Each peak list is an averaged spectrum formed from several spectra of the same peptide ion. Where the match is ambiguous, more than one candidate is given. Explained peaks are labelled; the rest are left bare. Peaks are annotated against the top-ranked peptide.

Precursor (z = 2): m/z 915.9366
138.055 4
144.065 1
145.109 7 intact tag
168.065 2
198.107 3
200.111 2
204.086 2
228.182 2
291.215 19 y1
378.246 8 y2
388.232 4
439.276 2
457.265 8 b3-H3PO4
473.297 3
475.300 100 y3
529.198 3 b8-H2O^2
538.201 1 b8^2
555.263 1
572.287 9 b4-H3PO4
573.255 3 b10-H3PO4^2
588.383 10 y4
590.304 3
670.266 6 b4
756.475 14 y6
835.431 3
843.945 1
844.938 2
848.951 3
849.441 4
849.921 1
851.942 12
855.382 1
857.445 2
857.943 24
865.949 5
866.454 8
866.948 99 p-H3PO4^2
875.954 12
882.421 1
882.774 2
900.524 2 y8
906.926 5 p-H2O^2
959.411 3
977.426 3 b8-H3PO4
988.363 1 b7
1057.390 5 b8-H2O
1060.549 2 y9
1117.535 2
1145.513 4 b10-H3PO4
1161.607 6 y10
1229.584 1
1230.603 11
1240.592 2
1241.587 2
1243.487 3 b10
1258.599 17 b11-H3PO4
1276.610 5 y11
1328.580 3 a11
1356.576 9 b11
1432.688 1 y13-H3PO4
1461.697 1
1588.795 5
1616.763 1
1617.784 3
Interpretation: [+144.1021]-RSS[+79.9663]DTC[+57.0215]GSPALPSK[+144.1021]
Confidence: 0.70
Competing matches: [+144.1021]-RS[+79.9663]SDTC[+57.0215]GSPALPSK[+144.1021], probability 0.30
The peaks do not settle the modification site.
Protein: Amyloid beta A4 precursor protein-binding family B member 1-interacting protein (Apbb1ip, Q8R5A3); Organism: Mus musculus

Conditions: The material is from Mus musculus. The data were collected using HCD fragmentation.